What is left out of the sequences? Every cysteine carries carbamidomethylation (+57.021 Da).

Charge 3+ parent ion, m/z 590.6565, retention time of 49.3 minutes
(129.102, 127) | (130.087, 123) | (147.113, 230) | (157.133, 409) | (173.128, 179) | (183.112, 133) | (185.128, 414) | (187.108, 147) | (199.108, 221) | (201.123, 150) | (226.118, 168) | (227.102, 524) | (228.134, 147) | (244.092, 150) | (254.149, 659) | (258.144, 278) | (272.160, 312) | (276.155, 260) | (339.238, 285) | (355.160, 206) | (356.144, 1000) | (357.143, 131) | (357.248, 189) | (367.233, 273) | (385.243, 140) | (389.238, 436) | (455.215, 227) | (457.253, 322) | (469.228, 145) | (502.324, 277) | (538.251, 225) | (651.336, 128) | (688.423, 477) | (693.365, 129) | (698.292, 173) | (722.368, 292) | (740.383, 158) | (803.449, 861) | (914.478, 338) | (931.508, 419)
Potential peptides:
1. IASLPQ(deam)EVQDVSLLEK [almost certain, 99%]
Elemental formula: C78H132N18O28; Mass error: +1.0 ppm; Share of listed intensity explained: 89%; Bonds covered: 11 of 15; From protein: Regulation of nuclear pre-mRNA domain-containing protein 1B (RPRD1B, Q9NQG5); Position in protein: 201-216; Order not fixed by the main ion series: I1-A2, P5-E7, V11-S12
Fragment matches:
ion	m/z
internal PQ(deam)E	356.144
y7	803.449
b3-H2O	254.149
internal PQ(deam)	227.102
y6	688.423
y3	389.238
y8	931.508
b2	185.128
a2	157.133
y8-NH3	914.478
y8-H2O++	457.253
b3	272.160
b7-H2O	722.368
y2-H2O	258.144
y4	502.324
b4-H2O	367.233
y2	276.155
y1	147.113
internal PQ(deam)EV	455.215
internal PQ(deam)-CO	199.108
a4	357.248
internal SL-CO	173.128
b7	740.383
internal QD	244.092
internal SL	201.123
internal VQ	228.134
internal VS	187.108
internal LPQ(deam)E	469.228
b4	385.243
internal SL-H2O	183.112
y12++	693.365
y1-H2O	129.102
y1-NH3	130.087

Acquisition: Organism: Homo sapiens. Proteolysis: trypsin. Precursor fragmentation: HCD.